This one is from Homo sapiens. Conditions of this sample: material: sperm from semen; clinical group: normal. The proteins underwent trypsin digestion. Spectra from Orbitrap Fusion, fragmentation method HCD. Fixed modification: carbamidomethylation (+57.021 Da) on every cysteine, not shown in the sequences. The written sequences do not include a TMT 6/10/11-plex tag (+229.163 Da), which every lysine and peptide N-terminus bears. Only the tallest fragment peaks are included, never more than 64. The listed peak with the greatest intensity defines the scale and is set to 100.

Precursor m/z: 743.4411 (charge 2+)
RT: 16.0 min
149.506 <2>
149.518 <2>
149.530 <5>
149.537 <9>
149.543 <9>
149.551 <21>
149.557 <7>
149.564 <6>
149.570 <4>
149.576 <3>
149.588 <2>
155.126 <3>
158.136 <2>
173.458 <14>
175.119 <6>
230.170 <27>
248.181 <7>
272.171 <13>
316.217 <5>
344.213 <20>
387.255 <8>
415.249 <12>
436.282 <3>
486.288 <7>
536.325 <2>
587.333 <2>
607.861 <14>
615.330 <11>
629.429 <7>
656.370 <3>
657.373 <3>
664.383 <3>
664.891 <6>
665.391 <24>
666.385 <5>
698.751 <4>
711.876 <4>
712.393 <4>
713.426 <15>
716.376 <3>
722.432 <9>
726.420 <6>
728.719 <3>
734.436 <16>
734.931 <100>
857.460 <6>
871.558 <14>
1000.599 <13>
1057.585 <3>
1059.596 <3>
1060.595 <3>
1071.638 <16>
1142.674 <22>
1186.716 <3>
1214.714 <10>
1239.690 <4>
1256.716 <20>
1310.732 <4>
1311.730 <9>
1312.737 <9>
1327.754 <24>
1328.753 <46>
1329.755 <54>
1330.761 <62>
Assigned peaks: {"y1": 175.119, "whole tag": 230.170, "y2": 272.171, "a1": 316.217, "b1": 344.213, "a2": 387.255, "b2": 415.249, "y5²⁺": 436.282, "b3": 486.288, "y7²⁺": 536.325, "a4": 587.333, "b7²⁺": 607.861, "b4": 615.330, "y3": 629.429, "precursor-H2O²⁺": 734.436, "precursor-NH3²⁺": 734.931, "b6": 857.460, "y5": 871.558, "y6": 1000.599, "y7": 1071.638, "y8": 1142.674, "a7": 1186.716, "b7": 1214.714}
First choice: NAAEELKPR (confident)
Theoretical neutral mass: 1484.8717 Da
Error: -2.7 ppm
Backbone bonds with an ion: 7 of 8
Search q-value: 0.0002
Source protein: mRNA export factor RAE1 (RAE1, P78406)
Residues: 357-365
Order not shown by the fragments: E5-L6